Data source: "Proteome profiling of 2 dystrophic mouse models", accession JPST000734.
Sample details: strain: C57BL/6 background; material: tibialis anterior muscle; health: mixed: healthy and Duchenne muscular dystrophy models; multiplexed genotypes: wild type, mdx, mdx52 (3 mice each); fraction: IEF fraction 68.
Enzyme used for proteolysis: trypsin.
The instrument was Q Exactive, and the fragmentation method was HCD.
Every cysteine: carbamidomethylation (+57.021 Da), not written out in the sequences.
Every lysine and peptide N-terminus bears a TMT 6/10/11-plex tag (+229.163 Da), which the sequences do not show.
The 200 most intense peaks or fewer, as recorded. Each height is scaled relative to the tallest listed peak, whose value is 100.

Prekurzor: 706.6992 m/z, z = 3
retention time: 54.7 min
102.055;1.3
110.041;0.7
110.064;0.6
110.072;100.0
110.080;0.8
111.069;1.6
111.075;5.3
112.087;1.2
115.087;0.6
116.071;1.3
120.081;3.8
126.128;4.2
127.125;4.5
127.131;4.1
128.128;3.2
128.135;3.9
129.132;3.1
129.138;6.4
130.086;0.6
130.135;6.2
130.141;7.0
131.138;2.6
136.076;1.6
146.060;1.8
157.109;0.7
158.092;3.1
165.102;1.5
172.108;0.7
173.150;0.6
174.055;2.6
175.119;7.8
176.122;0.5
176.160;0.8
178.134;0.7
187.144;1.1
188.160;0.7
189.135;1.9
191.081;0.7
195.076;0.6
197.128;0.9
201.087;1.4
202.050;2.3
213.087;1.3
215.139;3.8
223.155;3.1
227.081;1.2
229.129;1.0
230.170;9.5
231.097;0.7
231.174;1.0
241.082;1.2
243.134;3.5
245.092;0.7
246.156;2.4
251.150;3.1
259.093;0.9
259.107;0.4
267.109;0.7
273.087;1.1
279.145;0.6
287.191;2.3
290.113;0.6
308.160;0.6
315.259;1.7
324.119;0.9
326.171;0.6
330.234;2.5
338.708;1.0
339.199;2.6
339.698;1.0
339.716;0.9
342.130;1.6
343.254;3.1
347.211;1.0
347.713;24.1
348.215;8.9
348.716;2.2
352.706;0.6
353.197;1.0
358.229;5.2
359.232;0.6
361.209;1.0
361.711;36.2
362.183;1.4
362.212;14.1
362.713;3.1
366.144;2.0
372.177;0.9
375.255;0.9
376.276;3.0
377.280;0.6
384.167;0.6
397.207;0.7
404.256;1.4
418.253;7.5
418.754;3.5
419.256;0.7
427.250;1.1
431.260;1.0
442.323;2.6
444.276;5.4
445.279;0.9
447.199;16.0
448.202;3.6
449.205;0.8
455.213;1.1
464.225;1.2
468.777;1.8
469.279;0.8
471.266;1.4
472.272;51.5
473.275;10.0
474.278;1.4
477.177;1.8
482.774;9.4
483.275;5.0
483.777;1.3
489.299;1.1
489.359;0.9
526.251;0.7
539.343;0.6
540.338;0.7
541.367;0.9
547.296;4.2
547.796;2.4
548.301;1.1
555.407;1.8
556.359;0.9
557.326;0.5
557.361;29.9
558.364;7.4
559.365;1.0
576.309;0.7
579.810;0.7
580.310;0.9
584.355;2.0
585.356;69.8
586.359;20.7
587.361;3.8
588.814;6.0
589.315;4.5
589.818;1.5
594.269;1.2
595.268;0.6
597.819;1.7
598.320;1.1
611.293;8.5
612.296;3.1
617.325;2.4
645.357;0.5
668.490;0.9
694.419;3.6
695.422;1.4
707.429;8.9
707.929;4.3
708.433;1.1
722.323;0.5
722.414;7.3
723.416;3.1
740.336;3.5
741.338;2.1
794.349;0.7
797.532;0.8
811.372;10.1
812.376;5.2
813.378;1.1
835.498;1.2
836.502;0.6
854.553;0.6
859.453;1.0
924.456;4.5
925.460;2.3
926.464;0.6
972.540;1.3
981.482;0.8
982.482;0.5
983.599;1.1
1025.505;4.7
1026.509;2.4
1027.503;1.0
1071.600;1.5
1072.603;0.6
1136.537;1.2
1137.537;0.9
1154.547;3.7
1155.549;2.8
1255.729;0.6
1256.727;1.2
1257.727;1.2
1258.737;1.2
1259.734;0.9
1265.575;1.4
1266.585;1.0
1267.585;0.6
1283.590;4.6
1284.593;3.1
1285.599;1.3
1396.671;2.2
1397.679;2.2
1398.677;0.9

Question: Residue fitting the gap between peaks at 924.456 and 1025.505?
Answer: Taking the difference yields 101.049, in agreement with threonine (T), residue mass 101.048.

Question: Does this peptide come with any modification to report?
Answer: Yes. Modification entry: dioxidation on W14.

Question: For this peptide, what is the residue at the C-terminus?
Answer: R = arginine.

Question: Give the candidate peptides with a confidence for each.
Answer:
1) GANLHLEETLAEFW[Dioxidation]AR	90%

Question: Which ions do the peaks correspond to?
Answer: [(102.055, "imm E"), (110.072, "imm H"), (111.075, "imm H M+1"), (112.087, "imm R-NH3"), (120.081, "imm F"), (126.128, "reporter ion"), (127.125, "reporter ion"), (127.131, "reporter ion"), (128.128, "reporter ion"), (128.135, "reporter ion"), (129.132, "reporter ion"), (129.138, "reporter ion"), (130.135, "reporter ion"), (130.141, "reporter ion"), (131.138, "reporter ion"), (157.109, "y1-H2O+"), (158.092, "y1-NH3+"), (175.119, "y1+"), (176.122, "y1+ M+1"), (187.144, "int. TL-CO"), (197.128, "int. TL-H2O"), (201.087, "int. AE"), (213.087, "int. ET-H2O"), (215.139, "int. TL"), (223.155, "int. LH-CO"), (229.129, "y2-NH3+"), (230.170, "cleaved tag"), (231.097, "int. ET"), (231.174, "cleaved tag M+1"), (241.082, "int. EE-H2O"), (243.134, "int. LE"), (246.156, "y2+"), (251.150, "int. LH"), (259.093, "int. EE"), (287.191, "b1+"), (290.113, "int. W[Dioxidation]A"), (330.234, "a2+"), (352.706, "b5-H2O++"), (353.197, "b5-NH3++"), (358.229, "b2+"), (359.232, "b2+ M+1"), (361.711, "b5++"), (362.212, "b5++ M+1"), (362.713, "b5++ M+2"), (366.144, "int. FW[Dioxidation]"), (372.177, "int. LEE"), (418.253, "b6++"), (418.754, "b6++ M+1"), (419.256, "b6++ M+2"), (444.276, "a3+"), (445.279, "a3+ M+1"), (447.199, "y3-NH3+"), (448.202, "y3-NH3+ M+1"), (449.205, "y3-NH3+ M+2"), (464.225, "y3+"), (472.272, "b3+"), (473.275, "b3+ M+1"), (474.278, "b3+ M+2"), (482.774, "b7++"), (483.275, "b7++ M+1"), (483.777, "b7++ M+2"), (547.296, "b8++"), (547.796, "b8++ M+1"), (548.301, "b8++ M+2"), (557.361, "a4+"), (558.364, "a4+ M+1"), (559.365, "a4+ M+2"), (585.356, "b4+"), (586.359, "b4+ M+1"), (587.361, "b4+ M+2"), (588.814, "b9-H2O++"), (589.315, "b9-H2O++ M+1"), (589.818, "b9-H2O++ M+2"), (594.269, "y4-NH3+"), (595.268, "y4-NH3+ M+1"), (597.819, "b9++"), (598.320, "b9++ M+1"), (611.293, "y4+"), (612.296, "y4+ M+1"), (645.357, "b10-H2O++"), (694.419, "a5+"), (695.422, "a5+ M+1"), (722.323, "y5-H2O+"), (722.414, "b5+"), (723.416, "b5+ M+1"), (740.336, "y5+"), (741.338, "y5+ M+1"), (794.349, "y6-NH3+"), (811.372, "y6+"), (812.376, "y6+ M+1"), (813.378, "y6+ M+2"), (835.498, "b6+"), (836.502, "b6+ M+1"), (924.456, "y7+"), (925.460, "y7+ M+1"), (926.464, "y7+ M+2"), (1025.505, "y8+"), (1026.509, "y8+ M+1"), (1027.503, "y8+ M+2"), (1136.537, "y9-H2O+"), (1137.537, "y9-H2O+ M+1"), (1154.547, "y9+"), (1155.549, "y9+ M+1"), (1265.575, "y10-H2O+"), (1266.585, "y10-H2O+ M+1"), (1267.585, "y10-H2O+ M+2"), (1283.590, "y10+"), (1284.593, "y10+ M+1"), (1285.599, "y10+ M+2"), (1396.671, "y11+"), (1397.679, "y11+ M+1"), (1398.677, "y11+ M+2")]

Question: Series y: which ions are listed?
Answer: y1, y2, y3, y4, y5, y6, y7, y8, y9, y10 and y11.

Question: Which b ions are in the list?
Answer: b1, b2, b3, b4, b5, b6, b7, b8 and b9.

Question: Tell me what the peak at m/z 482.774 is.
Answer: m/z 482.774 = b7++; the first 7 residues (GANLHLE), charge 2+.

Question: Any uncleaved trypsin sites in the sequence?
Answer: No site was missed.